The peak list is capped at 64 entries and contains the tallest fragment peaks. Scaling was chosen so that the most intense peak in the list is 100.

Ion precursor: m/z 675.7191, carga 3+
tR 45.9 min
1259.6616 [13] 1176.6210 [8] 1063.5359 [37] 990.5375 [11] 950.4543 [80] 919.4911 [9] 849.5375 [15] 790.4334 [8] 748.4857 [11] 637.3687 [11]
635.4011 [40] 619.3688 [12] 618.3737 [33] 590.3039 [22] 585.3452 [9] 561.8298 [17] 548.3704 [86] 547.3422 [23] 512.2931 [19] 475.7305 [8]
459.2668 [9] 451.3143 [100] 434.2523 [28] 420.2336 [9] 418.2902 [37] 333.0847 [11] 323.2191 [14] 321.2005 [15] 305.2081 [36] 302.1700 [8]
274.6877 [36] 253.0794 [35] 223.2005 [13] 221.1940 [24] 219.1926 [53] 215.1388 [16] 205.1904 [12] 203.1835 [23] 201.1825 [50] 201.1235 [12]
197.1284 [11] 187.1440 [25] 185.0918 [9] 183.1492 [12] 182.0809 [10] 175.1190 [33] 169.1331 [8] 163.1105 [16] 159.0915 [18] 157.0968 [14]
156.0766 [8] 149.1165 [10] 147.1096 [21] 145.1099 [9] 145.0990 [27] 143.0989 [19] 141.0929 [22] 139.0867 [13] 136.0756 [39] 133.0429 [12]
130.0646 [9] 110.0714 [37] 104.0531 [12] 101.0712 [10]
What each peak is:
mz,ion
133.0429,imm C(cam)
274.6877,y2^2
302.1700,TIS internal
333.0847,GC[+57.0215]D internal
434.2523,b1
451.3143,y1
547.3422,b2
548.3704,y2
618.3737,b3
635.4011,y3
748.4857,y4
849.5375,y5
950.4543,b6
1063.5359,b7
1176.6210,b8
1259.6616,b9-H2O
Possible peptides:
1. [+304.2054]-ELAGC[+57.0215]DLLTISPK[+304.2054]: 0.99
Modified residues: an iTRAQ 8-plex tag on the N-terminus, carbamidomethylation on C5 and an iTRAQ 8-plex tag on K13; Formula: C75[13C]14H153N21[15N]2O27S; Monoisotopic mass: 2024.1437 Da; Intensity explained: 38%; Bonds covered: 10 of 12; Protein match: Transaldolase (C7M84_011274, A0A3R7M947); Location: 246-258; Species: Penaeus vannamei; Precursor neutral mass: 2024.135 Da; Order not fixed by the main ion series: G4-D6

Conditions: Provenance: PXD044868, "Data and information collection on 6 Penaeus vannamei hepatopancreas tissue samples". Taxon: Penaeus vannamei. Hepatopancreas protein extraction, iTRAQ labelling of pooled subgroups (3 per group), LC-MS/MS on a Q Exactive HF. Experimental condition: material: hepatopancreas; treatment: white spot syndrome virus infection; time: 12 h post infection. Protein digestion was performed with trypsin. Data were collected on Q Exactive HF.